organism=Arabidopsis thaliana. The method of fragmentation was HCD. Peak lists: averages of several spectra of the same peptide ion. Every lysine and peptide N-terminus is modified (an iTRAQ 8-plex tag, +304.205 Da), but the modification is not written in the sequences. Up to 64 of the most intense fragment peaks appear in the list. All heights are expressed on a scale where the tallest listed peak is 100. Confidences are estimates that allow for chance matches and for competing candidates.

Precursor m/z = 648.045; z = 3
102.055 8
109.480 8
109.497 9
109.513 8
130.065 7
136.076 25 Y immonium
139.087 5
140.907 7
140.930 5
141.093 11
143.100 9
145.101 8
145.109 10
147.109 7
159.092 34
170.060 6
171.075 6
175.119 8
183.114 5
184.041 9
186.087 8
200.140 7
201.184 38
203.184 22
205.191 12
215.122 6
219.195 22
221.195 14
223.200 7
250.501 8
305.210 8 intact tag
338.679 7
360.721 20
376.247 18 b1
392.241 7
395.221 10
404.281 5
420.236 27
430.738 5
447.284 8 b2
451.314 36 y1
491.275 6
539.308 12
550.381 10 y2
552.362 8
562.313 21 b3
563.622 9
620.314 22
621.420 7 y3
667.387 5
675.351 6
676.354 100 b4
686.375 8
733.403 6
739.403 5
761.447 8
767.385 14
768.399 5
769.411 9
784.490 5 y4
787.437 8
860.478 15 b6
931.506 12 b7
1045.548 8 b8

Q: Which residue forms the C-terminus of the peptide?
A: Lysine, i.e. K.

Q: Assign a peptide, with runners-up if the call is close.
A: AADNIAANLYAVK
Probability correct: 0.99
Lower-ranked matches: nothing close

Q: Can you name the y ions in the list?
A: y1, y2, y3 and y4.

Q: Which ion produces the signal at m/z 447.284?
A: The signal at m/z 447.284 is annotated b2: the first 2 residues (AA), charge 1+.

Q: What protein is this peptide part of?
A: Photosystem II stability/assembly factor HCF136, chloroplastic (HCF136, O82660), residues 370 to 382.

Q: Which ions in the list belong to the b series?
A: b1, b2, b3, b4, b6, b7 and b8.